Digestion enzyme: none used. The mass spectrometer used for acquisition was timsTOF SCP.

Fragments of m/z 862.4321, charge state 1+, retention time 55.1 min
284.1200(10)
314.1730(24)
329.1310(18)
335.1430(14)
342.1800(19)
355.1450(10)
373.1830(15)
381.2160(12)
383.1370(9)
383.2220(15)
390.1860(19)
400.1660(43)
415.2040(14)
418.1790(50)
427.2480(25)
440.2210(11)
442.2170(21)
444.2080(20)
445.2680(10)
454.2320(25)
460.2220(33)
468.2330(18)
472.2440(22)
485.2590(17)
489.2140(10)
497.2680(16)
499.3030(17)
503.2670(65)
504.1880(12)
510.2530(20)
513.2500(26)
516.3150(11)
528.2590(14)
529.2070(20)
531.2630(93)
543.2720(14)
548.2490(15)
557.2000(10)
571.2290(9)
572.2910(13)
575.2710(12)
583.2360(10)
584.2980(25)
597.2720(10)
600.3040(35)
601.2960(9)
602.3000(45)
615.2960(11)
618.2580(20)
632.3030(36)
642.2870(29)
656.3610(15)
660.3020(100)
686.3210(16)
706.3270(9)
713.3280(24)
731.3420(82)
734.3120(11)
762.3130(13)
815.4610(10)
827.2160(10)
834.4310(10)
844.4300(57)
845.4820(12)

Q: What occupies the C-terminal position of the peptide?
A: Leucine or isoleucine, L/I.

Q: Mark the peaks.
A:
445.27  y4
418.18  b5
531.26  b6
660.30  b7
731.34  b8
314.17  y3-H2O
656.36  y7-H2O
329.13  b4-H2O
400.17  b5-H2O
513.25  b6-H2O
642.29  b7-H2O
713.33  b8-H2O
390.19  a5
503.27  a6
632.30  a7
844.43  p-H2O

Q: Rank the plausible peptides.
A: GMASALEAL
Certainty: 99%

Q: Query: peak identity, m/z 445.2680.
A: That peak, m/z 445.2680, is y4: the last 4 residues (LEAL), charge 1+.